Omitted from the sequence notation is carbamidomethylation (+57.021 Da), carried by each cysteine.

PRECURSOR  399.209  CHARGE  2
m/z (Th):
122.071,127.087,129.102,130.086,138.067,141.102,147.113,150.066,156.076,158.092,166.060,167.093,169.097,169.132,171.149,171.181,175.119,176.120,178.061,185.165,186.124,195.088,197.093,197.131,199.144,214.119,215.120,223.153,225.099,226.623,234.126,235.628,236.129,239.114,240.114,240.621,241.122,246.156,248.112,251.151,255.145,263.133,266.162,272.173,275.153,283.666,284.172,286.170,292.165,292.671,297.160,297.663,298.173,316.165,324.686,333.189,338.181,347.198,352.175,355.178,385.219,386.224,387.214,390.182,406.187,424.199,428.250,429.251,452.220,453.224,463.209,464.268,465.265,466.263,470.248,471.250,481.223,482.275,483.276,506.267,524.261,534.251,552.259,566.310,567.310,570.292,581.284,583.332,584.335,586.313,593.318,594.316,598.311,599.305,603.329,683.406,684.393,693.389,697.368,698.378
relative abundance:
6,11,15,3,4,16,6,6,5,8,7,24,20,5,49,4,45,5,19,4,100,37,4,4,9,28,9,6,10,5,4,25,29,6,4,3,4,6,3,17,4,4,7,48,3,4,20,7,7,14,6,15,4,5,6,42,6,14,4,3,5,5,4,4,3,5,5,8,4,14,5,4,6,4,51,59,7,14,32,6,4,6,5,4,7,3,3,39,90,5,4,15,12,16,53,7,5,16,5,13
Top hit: GHPVTMR (moderate, 80%)
Precursor neutral mass: 796.403 Da
Fragment assignments: 603.329 y5 | 175.119 y1 | 195.088 b2 | 167.093 a2 | 158.092 y1-NH3 | 506.267 y4 | 176.120 y1 M+1 | 586.313 y5-NH3 | 390.182 y3-NH3

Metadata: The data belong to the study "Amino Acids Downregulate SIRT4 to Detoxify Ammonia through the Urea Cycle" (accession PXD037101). Sample source (organism): Mus musculus. Sample conditions: material: liver; extract: carbamyl-lysine peptide immunoenrichment. The proteins underwent trypsin digestion. MS2 spectra: HCD, acquired on Orbitrap Fusion Lumos.